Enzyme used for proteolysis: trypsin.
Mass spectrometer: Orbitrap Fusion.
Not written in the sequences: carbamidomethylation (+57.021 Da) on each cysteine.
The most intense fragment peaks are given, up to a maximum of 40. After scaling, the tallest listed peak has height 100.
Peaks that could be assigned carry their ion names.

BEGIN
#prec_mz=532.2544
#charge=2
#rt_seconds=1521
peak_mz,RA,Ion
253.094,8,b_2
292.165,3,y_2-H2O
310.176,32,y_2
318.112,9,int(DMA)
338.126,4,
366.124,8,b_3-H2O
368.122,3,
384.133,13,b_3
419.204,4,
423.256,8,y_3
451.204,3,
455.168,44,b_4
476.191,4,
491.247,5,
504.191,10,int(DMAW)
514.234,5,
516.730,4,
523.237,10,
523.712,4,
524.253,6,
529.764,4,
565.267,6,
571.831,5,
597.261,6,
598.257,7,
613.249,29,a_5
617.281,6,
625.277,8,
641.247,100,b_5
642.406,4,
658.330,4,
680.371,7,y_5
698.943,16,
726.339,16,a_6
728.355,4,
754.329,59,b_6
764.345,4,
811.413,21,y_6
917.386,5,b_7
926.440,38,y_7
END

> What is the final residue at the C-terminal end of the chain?
The residue is lysine (K).

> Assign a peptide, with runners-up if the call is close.
HDMAWIYK, 99%